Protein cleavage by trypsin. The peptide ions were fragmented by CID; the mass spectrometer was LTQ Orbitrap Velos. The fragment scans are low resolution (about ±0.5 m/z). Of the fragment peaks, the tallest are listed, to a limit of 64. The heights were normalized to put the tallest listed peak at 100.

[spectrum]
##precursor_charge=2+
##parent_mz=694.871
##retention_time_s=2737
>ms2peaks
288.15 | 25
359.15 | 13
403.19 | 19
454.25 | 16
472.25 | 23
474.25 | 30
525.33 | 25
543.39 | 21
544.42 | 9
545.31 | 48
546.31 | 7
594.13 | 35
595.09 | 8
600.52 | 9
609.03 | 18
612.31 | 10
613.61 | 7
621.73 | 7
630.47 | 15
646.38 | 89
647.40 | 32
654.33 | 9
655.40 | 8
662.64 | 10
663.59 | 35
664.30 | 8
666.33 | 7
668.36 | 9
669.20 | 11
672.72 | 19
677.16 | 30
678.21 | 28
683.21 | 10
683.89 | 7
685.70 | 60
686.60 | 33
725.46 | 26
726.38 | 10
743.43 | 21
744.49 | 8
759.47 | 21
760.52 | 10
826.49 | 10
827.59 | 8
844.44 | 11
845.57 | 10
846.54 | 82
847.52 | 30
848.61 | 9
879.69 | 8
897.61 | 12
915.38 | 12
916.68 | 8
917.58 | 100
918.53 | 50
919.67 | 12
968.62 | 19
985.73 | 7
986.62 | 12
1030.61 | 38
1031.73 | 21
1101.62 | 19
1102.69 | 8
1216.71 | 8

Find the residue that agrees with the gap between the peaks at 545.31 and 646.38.
Gap: 101.07 | Match: threonine (T) | Residue mass: 101.05

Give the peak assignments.
  288.15 y(2)+
  359.15 b(4)+
  403.19 y(3)+
  454.25 b(5)-H2O+
  472.25 b(5)+
  474.25 y(4)+
  525.33 b(6)-H2O+
  543.39 b(6)+
  544.42 b(6)+ 13C
  545.31 y(5)+
  546.31 y(5)+ 13C
  609.03 y(12)++
  612.31 b(7)-H2O+
  630.47 b(7)+
  646.38 y(6)+
  647.40 y(6)+ 13C
  685.70 parent-H2O++
  725.46 b(8)-H2O+
  726.38 b(8)-H2O+ 13C
  743.43 b(8)+
  744.49 b(8)+ 13C
  759.47 y(7)+
  760.52 y(7)+ 13C
  826.49 b(9)-H2O+
  844.44 b(9)+
  846.54 y(8)+
  847.52 y(8)+ 13C
  915.38 b(10)+
  917.58 y(9)+
  918.53 y(9)+ 13C
  968.62 b(11)-H2O+
  986.62 b(11)+
  1030.61 y(10)+
  1031.73 y(10)+ 13C
  1101.62 b(12)+
  1102.69 b(12)+ 13C
  1216.71 y(12)+

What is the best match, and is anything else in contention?
TAGEIASLTAADIR
Est. probability: 0.99